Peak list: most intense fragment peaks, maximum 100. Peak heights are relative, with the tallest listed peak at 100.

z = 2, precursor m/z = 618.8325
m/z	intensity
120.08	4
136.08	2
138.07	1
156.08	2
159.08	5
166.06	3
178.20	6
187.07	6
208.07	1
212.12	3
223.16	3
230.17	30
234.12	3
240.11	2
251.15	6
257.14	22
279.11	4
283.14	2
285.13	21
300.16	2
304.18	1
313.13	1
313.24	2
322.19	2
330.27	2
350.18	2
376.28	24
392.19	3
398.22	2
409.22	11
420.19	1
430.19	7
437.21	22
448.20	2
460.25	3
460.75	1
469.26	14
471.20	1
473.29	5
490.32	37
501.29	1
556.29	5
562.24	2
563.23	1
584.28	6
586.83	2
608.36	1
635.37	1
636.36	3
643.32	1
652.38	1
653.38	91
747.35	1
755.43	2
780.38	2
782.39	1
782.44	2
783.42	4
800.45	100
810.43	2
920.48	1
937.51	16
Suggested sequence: DAIHFYNK(tmt) (very strong, 99%)
Explained intensity: 88%; Bond coverage: 6 of 7; Protein match: Stress-induced-phosphoprotein 1 (Stip1, Q60864)
Labelled peaks: imm. F = 120.08, imm. Y = 136.08, a2 = 159.08, b2 = 187.07, int(IH-CO) = 223.16, cleaved tag = 230.17, int(IH) = 251.15, int(HF-CO) = 257.14, int(HF) = 285.13, b3 = 300.16, int(AIH) = 322.19, y1 = 376.28, int(IHF) = 398.22, a4 = 409.22, b4 = 437.21, int(HFY) = 448.20, y5-NH3^2 = 460.75, y5^2 = 469.26, y2-NH3 = 473.29, y2 = 490.32, a5 = 556.29, int(HFYN) = 562.24, b5 = 584.28, y3-H2O = 635.37, y3-NH3 = 636.36, y3 = 653.38, b6 = 747.35, y4-H2O = 782.44, y4-NH3 = 783.42, y4 = 800.45, y5-NH3 = 920.48, y5 = 937.51

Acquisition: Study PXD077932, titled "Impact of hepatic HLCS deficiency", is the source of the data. Taxon: Mus musculus. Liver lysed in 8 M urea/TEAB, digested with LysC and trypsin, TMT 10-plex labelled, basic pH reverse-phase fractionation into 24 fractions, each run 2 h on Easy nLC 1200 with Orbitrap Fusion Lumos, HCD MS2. Conditions of this sample: run type: fraction series; material: liver; genotype: Hlcs floxed; time: 24 h fasted; tmt mix: eGFP-injected control and iCre-injected Hlcs liver knockout; fraction: 16. The protease used was trypsin. Instrument and fragmentation method: Orbitrap Fusion Lumos, HCD.